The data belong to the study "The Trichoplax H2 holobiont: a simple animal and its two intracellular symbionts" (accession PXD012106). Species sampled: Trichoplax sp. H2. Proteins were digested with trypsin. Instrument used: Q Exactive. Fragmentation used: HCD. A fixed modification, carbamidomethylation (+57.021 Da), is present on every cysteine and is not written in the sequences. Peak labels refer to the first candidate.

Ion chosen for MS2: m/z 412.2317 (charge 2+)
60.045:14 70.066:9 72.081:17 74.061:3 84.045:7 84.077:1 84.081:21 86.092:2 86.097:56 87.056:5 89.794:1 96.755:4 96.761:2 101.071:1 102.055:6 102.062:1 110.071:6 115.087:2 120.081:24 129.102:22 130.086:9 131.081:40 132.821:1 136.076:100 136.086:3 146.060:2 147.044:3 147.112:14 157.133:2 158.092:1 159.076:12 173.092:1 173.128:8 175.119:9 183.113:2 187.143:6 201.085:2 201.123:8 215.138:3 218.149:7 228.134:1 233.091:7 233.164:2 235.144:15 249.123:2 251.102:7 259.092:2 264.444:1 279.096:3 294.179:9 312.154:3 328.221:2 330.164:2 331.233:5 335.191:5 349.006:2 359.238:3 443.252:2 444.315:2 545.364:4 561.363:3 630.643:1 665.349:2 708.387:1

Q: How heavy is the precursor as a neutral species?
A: The m/z less the proton mass (1.00728), all multiplied by 2, is 822.449 Da.

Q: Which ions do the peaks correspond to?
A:
y1 +K: 147.11
y2 +A: 218.15
y3 +L: 331.23
y4 +L: 444.32
y5 +T: 545.36
b2 +YD: 279.10
y1-H2O: 129.10
y1-NH3: 130.09
y2-NH3: 201.12
a2: 251.10
int TL-CO: 187.14
int TL: 215.14
int DTL-H2O: 312.15
int TLL: 328.22
int DTL: 330.16
imm. T: 74.06
imm. K-NH3: 84.08
imm. L/I: 86.10
imm. Y: 136.08

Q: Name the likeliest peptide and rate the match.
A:
#1 YDTLLAK (0.98)